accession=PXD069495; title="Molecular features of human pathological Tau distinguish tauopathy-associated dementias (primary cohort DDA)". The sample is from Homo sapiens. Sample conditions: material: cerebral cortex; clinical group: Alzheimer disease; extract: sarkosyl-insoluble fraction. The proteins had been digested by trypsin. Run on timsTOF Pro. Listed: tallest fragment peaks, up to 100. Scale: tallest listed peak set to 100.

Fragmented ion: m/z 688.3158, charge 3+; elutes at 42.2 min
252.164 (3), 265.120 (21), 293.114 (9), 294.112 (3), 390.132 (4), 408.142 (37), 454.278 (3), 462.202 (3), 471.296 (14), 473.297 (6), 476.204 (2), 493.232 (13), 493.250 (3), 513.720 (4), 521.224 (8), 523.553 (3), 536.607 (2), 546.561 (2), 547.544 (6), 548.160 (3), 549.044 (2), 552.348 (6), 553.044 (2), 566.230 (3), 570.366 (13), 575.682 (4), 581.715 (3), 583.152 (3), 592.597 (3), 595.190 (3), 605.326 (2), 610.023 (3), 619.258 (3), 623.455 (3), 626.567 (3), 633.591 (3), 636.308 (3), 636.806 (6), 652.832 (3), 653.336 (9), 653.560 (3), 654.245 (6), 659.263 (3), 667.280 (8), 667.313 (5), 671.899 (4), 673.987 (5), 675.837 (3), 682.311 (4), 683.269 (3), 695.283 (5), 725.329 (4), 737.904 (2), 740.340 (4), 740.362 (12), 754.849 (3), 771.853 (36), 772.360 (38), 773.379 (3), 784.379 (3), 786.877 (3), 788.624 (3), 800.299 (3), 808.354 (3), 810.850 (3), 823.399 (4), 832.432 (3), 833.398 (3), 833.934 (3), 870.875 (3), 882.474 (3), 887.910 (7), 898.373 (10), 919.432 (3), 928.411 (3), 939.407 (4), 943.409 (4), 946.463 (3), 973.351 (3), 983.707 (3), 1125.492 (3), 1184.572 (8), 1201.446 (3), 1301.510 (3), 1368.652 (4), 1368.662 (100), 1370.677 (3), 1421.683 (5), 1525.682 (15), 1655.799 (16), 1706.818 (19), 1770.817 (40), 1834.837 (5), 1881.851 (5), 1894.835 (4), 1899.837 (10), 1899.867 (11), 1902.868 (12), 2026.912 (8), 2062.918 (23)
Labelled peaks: 1368.662 [y(12)+] | 1770.817 [y(15)+] | 772.360 [y(13)++ isotope] | 408.142 [b(3)+] | 771.853 [y(13)++] | 2062.918 [prec+] | 265.120 [a(2)+] | 1706.818 [y(15)-CH4SO+] | 1655.799 [y(14)+] | 1525.682 [y(13)-NH3+] | 471.296 [y(4)+] | 570.366 [y(5)+] | 493.232 [a(4)+] | 1899.867 [y(16)+] | 293.114 [b(2)+] | 1184.572 [y(10)+] | 521.224 [b(4)+] | 667.280 [a(5)+] | 1881.851 [y(16)-H2O+] | 695.283 [b(5)+] | 390.132 [b(3)-H2O+] | 682.311 [prec-H2O+++] | 636.308 [y(11)++] | 946.463 [y(8)+] | 832.432 [y(7)+] | 675.837 [y(12)-H2O++] | 882.474 [y(8)-CH4SO+]
Assignment: YEDIC(pam)PSTHNM(ox)DVPNIK
Reliability: high
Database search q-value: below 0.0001
Precursor neutral mass: 2061.926 Da
Order not fixed by the main ion series: T8-H9, M11-D12, P14-K17